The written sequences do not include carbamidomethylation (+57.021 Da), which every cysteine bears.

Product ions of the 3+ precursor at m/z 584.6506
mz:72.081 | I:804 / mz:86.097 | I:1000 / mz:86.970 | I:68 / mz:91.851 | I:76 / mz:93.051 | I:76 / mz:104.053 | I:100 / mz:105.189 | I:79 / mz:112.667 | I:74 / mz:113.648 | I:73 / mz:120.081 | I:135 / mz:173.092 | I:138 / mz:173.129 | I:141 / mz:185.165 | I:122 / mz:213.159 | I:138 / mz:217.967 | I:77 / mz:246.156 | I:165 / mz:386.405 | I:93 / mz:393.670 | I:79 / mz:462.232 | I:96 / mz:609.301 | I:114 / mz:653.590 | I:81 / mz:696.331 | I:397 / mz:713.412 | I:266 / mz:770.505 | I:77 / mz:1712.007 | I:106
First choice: TAMAGLLSVLVSFTDAR
Certainty: 0.90
Modifications: none | Formula: C77H130N20O24S | Calculated mass: 1750.9288 Da | Precursor mass error: +0.7 ppm | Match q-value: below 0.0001 | Taxon: Cryptococcus neoformans | Neutral mass: 1750.930 Da | Residues whose order the peaks leave open: T1-A2, M3-V11, T14-D15, A16-R17
Assigned peaks:
* 72.08 = immonium V
* 86.10 = immonium L/I
* 104.05 = immonium M
* 120.08 = immonium F
* 173.09 = b2
* 185.17 = int VL-CO
* 213.16 = int VL
* 246.16 = y2
* 462.23 = y4
* 609.30 = y5
* 696.33 = y6

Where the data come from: Origin (species): Cryptococcus neoformans VNI. Recorded for this sample: strain: clinical isolate 2807 (VNI); material: cytoplasmic protein extract of yeast cells; medium: minimal medium. The protease used was trypsin. Acquisition instrument: Q Exactive HF.